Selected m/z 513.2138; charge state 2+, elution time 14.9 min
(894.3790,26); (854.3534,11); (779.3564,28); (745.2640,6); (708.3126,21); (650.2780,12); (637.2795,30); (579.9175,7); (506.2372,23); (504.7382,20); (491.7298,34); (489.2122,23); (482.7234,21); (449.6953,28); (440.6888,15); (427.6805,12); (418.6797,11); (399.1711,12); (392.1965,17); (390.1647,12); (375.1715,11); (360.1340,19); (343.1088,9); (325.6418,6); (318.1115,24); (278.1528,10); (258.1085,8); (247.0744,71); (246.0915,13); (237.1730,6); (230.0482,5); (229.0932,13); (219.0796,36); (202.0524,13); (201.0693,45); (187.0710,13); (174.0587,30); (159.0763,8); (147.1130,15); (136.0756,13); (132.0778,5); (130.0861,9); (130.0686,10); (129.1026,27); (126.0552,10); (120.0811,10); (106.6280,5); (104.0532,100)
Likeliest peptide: MDAAMNNMK (0.99)
Modifications: none
Calculated monoisotopic mass: 1024.4140 Da
Precursor mass error: -0.9 ppm
Bonds covered: 8 of 8
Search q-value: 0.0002
Protein match: Apolipoprotein B-100 (LOC106571178, A0A1S3M854)
Organism: Salmo salar
Fragment assignments: immonium M 104.0532, y1-H2O 129.1026, y1-NH3 130.0861, y1 147.1130, internal DA-CO 159.0763, internal DA 187.0710, a2 219.0796, internal NN 229.0932, internal MN 246.0915, b2 247.0744, internal DAA 258.1085, y2 278.1528, b3 318.1115, internal MNN 360.1340, y3-NH3 375.1715, y3 392.1965, y4-NH3 489.2122, y4 506.2372, y5 637.2795, y6 708.3126, y7 779.3564, y8 894.3790

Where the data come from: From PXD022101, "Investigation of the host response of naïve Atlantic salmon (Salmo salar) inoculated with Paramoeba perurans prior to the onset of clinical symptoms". Sample from Salmo salar. The sample: material: blood serum. Protein digestion was performed with trypsin. Spectra were recorded on Q Exactive using HCD fragmentation.